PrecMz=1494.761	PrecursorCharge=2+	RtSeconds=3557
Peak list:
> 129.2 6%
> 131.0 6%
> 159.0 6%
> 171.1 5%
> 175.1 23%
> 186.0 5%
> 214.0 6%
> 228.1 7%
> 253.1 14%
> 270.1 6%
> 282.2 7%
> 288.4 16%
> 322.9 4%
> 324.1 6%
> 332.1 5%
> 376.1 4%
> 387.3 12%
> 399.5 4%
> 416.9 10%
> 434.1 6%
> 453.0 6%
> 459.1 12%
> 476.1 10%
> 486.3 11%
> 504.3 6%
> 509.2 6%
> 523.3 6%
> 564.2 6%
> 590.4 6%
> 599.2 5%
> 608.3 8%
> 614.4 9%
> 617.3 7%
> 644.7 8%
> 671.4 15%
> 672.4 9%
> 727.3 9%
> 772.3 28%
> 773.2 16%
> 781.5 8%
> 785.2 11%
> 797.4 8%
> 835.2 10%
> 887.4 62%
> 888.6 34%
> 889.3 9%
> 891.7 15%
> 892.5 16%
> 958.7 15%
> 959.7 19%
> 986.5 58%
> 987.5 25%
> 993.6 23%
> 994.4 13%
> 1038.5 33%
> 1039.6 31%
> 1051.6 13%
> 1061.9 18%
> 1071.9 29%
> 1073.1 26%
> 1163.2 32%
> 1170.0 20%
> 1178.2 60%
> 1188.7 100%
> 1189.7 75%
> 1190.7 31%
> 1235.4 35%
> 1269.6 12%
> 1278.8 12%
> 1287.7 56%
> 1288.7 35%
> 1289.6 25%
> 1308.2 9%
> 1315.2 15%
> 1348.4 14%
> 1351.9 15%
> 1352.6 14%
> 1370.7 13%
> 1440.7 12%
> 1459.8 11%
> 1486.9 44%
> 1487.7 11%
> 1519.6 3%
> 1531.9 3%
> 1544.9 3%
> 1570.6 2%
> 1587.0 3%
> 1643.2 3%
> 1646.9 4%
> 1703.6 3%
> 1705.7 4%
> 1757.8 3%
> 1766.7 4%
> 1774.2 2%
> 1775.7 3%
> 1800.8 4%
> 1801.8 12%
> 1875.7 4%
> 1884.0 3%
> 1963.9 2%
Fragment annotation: 175.1 is y1 +R; 288.4 is y2 +L; 387.3 is y3 +V; 486.3 is y4 +V; 614.4 is y5 +Q; 671.4 is y6 +G; 891.7 is y8 +GY; 1188.7 is y11 +PVT; 1287.7 is y12 +V; 1051.6 is y19^2; 159.0 is b2 +SA; 772.3 is b7; 887.4 is b8 +D; 986.5 is b9 +V; 1587.0 is b14; 1800.8 is b16 +DV; 504.3 is b5-H2O; 617.3 is b6-H2O; 1440.7 is b13-H2O; 131.0 is a2; 672.4 is y6+i; 773.2 is b7+i; 987.5 is b9+i; 1189.7 is y11+i; 1288.7 is y12+i
Suggested sequence: SAEFSIHDVKTQDQDVPVTGYGQVVLR (confidence 0.99)
Matched intensity: 41% | Order not fixed by the main ion series: S1-A2, E3-H7, K10-Q14, P17-T19, G20-Y21

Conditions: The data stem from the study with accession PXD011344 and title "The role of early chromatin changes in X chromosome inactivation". The sample analysed here came from Mus musculus. Experimental condition: strain: TX1072 female embryonic stem cell line or derived clone; material: embryonic stem cell nuclear extract; extract: anti-FLAG immunoprecipitation, on-bead digest. Proteolysis: trypsin. Peptides were fragmented with HCD and the spectra were recorded on Orbitrap Fusion. Expect fragment mass errors of up to 0.5 m/z.